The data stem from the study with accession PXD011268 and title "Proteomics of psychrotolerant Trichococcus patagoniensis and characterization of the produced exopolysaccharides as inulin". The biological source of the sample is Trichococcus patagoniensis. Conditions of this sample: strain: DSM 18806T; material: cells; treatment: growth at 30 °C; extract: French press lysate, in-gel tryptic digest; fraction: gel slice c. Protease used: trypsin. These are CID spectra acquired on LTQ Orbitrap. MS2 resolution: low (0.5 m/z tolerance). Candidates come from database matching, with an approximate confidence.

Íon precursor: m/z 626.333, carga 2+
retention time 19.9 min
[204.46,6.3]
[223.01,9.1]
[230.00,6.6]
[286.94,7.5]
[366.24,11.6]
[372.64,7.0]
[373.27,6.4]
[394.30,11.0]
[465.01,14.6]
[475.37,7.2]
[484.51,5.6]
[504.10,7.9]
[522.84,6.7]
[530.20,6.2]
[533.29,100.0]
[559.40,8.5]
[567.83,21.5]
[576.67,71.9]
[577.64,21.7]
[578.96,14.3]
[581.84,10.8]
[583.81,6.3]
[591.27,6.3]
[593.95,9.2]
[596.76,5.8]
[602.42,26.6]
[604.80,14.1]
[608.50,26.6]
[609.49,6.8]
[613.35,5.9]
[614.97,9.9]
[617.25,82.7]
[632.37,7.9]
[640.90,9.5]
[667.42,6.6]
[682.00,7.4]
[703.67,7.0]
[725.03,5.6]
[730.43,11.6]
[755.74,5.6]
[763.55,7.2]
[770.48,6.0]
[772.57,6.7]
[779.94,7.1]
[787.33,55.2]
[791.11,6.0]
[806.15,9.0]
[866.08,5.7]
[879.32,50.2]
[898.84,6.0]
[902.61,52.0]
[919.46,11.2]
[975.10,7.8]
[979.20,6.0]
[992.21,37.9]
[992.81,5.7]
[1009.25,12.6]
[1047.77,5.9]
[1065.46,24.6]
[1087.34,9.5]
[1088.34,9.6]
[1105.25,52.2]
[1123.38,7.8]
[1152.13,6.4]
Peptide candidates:
1. VSYDGKNDILK (confidence 99%)
Modifications: none; Calculated mass: 1250.6507 Da; Matched intensity: 64%; Backbone bonds with an ion: 9 of 10; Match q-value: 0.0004; From protein: Putative spermidine/putrescine transport system ATP-binding protein (C8U37_11316, A0A2T5IIE2); Position in protein: 11-21
Identified fragments: 373.27 (y3 +ILK) | 602.42 (y5 +ND) | 730.43 (y6 +K) | 787.33 (y7 +G) | 394.30 (y7²⁺) | 902.61 (y8 +D) | 1065.46 (y9 +Y) | 533.29 (y9²⁺) | 576.67 (y10²⁺ +S) | 465.01 (b4) | 879.32 (b8) | 992.21 (b9 +I) | 1105.25 (b10 +L) | 770.48 (y7-NH3) | 567.83 (y10-H2O²⁺) | 504.10 (b5-H2O) | 632.37 (b6-H2O) | 1087.34 (b10-H2O) | 1088.34 (b10-NH3) | 617.25 (parent-H2O²⁺)